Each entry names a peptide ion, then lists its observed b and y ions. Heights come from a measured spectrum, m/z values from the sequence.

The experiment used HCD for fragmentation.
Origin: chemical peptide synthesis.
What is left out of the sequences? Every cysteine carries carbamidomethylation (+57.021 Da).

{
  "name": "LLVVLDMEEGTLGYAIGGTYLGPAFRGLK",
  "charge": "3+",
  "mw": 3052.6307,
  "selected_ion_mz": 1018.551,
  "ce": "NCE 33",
  "moz": [147.113, 227.175, 260.197, 317.218, 326.244, 425.312, 473.319, 538.396, 561.327, 611.851, 620.388, 653.423, 668.872, 725.414, 760.933, 842.464, 845.499, 870.975, 927.517, 958.583, 978.041, 1006.552, 1071.073, 1121.647, 1135.594, 1201.115, 1258.628, 1279.716, 1315.170, 1336.737, 1364.704, 1414.239, 1449.821, 1520.858, 1683.922, 1740.943, 1854.027],
  "intensity": [6, 100, 2, 2, 69, 19, 3, 3, 2, 2, 3, 4, 3, 6, 3, 4, 26, 13, 7, 10, 6, 13, 10, 6, 8, 8, 18, 9, 15, 32, 9, 4, 12, 16, 3, 11, 3],
  "ion": ["y1", "b2", "y2", "y3", "b3", "b4", "y4", "b5", "y10^2", "y11^2", "y5", "b6", "y13^2", "y14^2", "y15^2", "y16^2", "y8", "y17^2", "y18^2", "y9", "y19^2", "y20^2", "y21^2", "y10", "y22^2", "y23^2", "y24^2", "y12", "y25^2", "y13", "y26^2", "y27^2", "y14", "y15", "y16", "y17", "y18"]
}

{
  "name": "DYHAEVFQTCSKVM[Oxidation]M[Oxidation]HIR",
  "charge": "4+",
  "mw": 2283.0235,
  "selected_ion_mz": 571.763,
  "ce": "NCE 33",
  "moz": [175.119, 288.203, 398.524, 416.156, 425.262, 431.690, 473.752, 487.194, 517.268, 572.297, 597.283, 616.236, 647.807, 669.318, 711.836, 715.305, 719.333, 785.370, 818.401, 862.373, 1033.528],
  "intensity": [22, 8, 4, 29, 10, 3, 3, 24, 19, 79, 35, 81, 47, 4, 3, 100, 9, 8, 9, 21, 5],
  "ion": ["y1", "y2", "y9^3", "b3", "y3", "b7^2", "y7^2", "b4", "y8^2", "y4", "y9^2", "b5", "y10^2", "y16^3", "y11^2", "b6", "y5", "y12^2", "y6", "b7", "y8"]
}

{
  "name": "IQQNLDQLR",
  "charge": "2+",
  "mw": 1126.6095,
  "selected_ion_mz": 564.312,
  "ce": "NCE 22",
  "moz": [175.119, 242.150, 288.203, 370.208, 379.711, 416.262, 443.741, 484.251, 507.770, 531.289, 597.336, 644.373, 712.362, 758.416, 840.421, 886.474, 953.505, 1014.533],
  "intensity": [8, 80, 7, 13, 1, 8, 13, 5, 37, 23, 8, 11, 3, 31, 2, 100, 3, 2],
  "ion": ["y1", "b2", "y2", "b3", "y6^2", "y3", "y7^2", "b4", "y8^2", "y4", "b5", "y5", "b6", "y6", "b7", "y7", "b8", "y8"]
}

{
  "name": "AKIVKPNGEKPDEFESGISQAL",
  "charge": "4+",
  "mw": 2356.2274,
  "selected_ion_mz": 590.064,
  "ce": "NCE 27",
  "moz": [132.102, 200.139, 203.139, 313.187, 313.223, 331.198, 412.292, 418.230, 540.387, 561.630, 609.648, 639.364, 647.342, 676.353, 703.886, 719.039, 742.718, 777.420, 841.941, 885.457, 913.968, 970.510, 1014.026],
  "intensity": [59, 21, 51, 5, 4, 3, 5, 3, 6, 6, 83, 4, 17, 32, 4, 5, 9, 5, 15, 5, 100, 28, 9],
  "ion": ["y1", "b2", "y2", "b9^3", "b3", "y3", "b4", "y4", "b5", "b15^3", "b17^3", "b12^2", "b18^3", "b19^3", "b13^2", "b20^3", "b21^3", "b14^2", "b15^2", "b16^2", "b17^2", "b18^2", "b19^2"]
}

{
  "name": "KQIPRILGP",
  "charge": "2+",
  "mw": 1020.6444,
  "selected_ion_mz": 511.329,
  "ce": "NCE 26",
  "moz": [116.071, 173.092, 257.161, 370.245, 425.287, 652.414, 765.498, 849.567, 893.557],
  "intensity": [15, 20, 10, 37, 11, 100, 78, 9, 91],
  "ion": ["y1", "y2", "b2", "b3", "b7^2", "y6", "y7", "b7", "y8"]
}

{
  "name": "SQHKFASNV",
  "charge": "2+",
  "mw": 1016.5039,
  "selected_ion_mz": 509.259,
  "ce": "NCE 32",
  "moz": [118.086, 216.098, 232.129, 314.664, 319.161, 350.182, 353.157, 393.698, 401.714, 450.720, 481.252, 537.267, 628.320, 665.362, 699.357, 786.389, 802.421, 900.432],
  "intensity": [33, 77, 38, 3, 14, 15, 64, 28, 60, 32, 45, 7, 42, 50, 46, 44, 100, 24],
  "ion": ["y1", "b2", "y2", "b5^2", "y3", "b6^2", "b3", "b7^2", "y7^2", "b8^2", "b4", "y5", "b5", "y6", "b6", "b7", "y7", "b8"]
}

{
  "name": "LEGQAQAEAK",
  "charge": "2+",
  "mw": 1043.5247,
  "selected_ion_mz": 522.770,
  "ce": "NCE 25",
  "moz": [147.113, 218.150, 243.134, 300.155, 347.193, 373.196, 401.706, 418.230, 428.214, 466.228, 499.251, 546.288, 617.325, 627.310, 698.347, 745.384, 802.405, 827.389, 898.427, 931.448],
  "intensity": [5, 11, 60, 5, 5, 1, 5, 10, 7, 8, 3, 9, 24, 3, 2, 5, 100, 4, 2, 14],
  "ion": ["y1", "y2", "b2", "b3", "y3", "y7^2", "y8^2", "y4", "b4", "y9^2", "b5", "y5", "y6", "b6", "b7", "y7", "y8", "b8", "b9", "y9"]
}

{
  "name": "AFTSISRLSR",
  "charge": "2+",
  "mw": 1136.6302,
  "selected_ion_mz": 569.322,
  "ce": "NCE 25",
  "moz": [175.119, 219.113, 262.151, 320.160, 375.235, 407.193, 409.746, 460.270, 618.368, 876.494, 919.532, 963.526],
  "intensity": [100, 52, 12, 25, 16, 15, 14, 34, 12, 21, 15, 72],
  "ion": ["y1", "b2", "y2", "b3", "y3", "b4", "y7^2", "y8^2", "y5", "b8", "y8", "b9"]
}

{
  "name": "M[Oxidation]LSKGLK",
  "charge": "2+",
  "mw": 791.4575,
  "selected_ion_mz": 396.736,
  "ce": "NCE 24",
  "moz": [147.113, 260.197, 261.127, 317.218, 445.313, 532.345, 645.429, 646.359],
  "intensity": [100, 5, 20, 14, 6, 66, 19, 20],
  "ion": ["y1", "y2", "b2", "y3", "y4", "y5", "y6", "b6"]
}

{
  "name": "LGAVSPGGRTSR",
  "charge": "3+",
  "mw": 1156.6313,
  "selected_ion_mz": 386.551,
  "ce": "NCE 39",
  "moz": [171.113, 175.119, 242.150, 363.199, 365.701, 409.217, 458.752, 494.270, 522.781, 730.395, 817.427],
  "intensity": [76, 94, 15, 12, 79, 76, 30, 39, 100, 28, 22],
  "ion": ["b2", "y1", "b3", "y3", "y7^2", "y8^2", "y9^2", "y10^2", "y11^2", "y7", "y8"]
}

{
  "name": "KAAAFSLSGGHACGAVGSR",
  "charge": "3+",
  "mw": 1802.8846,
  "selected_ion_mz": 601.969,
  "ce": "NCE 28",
  "moz": [175.119, 200.139, 271.176, 319.172, 342.214, 457.717, 486.227, 489.278, 514.270, 546.299, 549.788, 558.254, 614.796, 658.312, 658.314, 693.833, 706.330, 731.846, 743.367, 767.365, 771.878, 777.367, 802.884, 838.402],
  "intensity": [14, 13, 8, 14, 19, 26, 11, 14, 32, 16, 29, 27, 25, 61, 61, 18, 39, 66, 83, 33, 15, 41, 68, 100],
  "ion": ["y1", "b2", "b3", "y3", "b4", "y9^2", "y10^2", "y5", "b11^2", "y6", "b12^2", "y12^2", "y13^2", "y14^2", "b14^2", "b15^2", "y7", "y15^2", "b16^2", "y16^2", "b17^2", "y8", "y17^2", "y18^2"]
}